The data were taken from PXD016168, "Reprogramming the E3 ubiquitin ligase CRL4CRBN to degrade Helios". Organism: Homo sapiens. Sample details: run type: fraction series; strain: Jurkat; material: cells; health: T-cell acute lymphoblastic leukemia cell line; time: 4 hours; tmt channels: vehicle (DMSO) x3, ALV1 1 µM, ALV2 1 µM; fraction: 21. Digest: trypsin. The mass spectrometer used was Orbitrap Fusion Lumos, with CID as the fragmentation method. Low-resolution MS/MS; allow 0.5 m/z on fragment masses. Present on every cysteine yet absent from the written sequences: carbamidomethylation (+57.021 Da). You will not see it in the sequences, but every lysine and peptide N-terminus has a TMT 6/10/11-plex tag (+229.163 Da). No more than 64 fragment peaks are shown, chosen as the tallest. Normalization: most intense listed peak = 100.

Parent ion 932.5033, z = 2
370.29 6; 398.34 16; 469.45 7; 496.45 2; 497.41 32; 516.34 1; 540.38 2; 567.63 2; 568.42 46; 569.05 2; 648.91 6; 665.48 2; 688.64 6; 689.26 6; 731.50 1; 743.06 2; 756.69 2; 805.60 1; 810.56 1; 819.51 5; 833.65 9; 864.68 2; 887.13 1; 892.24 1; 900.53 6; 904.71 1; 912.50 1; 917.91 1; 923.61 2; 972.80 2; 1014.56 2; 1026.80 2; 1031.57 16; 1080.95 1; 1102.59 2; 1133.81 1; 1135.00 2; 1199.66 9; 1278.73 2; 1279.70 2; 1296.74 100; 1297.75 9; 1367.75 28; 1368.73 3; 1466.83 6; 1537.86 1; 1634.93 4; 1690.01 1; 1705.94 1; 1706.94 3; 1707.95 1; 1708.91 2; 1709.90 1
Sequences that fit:
1) PAVAPPAPPSSSQLCR (confidence 99%)
Modifications: only the fixed ones
Chemical formula: C78[13C]4H135N22[15N]O24S
Calculated mass: 1862.9876 Da
Precursor error: +2.4 ppm
Explained intensity: 81%
Bond coverage: 5 of 15
Protein's organism: Homo sapiens
Observed mass: 1862.992 Da
Matched peaks: y9+ 1031.57, y11+ 1199.66, y12+ 1296.74, y12++ 648.91, y13+ 1367.75, y14+ 1466.83, b2+ 398.34, b3+ 497.41, b4+ 568.42, b5+ 665.48, b7+ 833.65, y7-H2O+ 819.51, y12-H2O+ 1278.73, a2+ 370.29, a3+ 469.45, a4+ 540.38, y12+ isotope 1297.75, y13+ isotope 1368.73